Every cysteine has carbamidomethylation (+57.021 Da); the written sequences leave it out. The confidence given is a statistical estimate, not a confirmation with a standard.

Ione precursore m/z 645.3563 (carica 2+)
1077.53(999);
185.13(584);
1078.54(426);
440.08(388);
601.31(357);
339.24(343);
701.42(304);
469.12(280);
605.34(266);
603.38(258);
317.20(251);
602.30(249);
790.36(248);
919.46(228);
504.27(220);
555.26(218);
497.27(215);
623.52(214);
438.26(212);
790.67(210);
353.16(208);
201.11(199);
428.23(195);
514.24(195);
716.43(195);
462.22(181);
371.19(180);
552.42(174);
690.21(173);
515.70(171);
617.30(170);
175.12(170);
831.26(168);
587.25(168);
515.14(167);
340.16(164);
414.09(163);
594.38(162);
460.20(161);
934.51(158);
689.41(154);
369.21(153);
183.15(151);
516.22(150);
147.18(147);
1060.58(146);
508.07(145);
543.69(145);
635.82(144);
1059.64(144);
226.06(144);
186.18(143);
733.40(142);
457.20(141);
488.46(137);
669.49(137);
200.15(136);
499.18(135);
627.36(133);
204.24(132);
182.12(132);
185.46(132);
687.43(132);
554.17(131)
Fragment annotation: 175.12 = y1, 185.13 = a2, 353.16 = b4-H2O, 371.19 = b4, 460.20 = y8++, 462.22 = y4, 601.31 = b6, 689.41 = y6, 790.36 = y7, 919.46 = y8, 1077.53 = y10, 1078.54 = y10 isotope
Leading candidate: IVGTETNITVSR
Confidence in the match: 99%
Modifications: none; Calculated monoisotopic mass: 1288.6987 Da; Error: -0.5 ppm; Backbone bonds with an ion: 6 of 11; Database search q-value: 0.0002; Protein: Uncharacterized protein (Tery_0492, Q118X6); Protein positions: 95-106

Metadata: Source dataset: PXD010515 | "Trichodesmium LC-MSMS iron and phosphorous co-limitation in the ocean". Organism: Trichodesmium erythraeum IMS101. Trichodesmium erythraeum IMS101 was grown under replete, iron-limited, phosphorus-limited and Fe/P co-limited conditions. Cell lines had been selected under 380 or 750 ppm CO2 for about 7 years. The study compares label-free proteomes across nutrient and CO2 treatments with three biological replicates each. The protease here was trypsin. Source instrument: Orbitrap Fusion. MS2 resolution: low (0.5 m/z tolerance).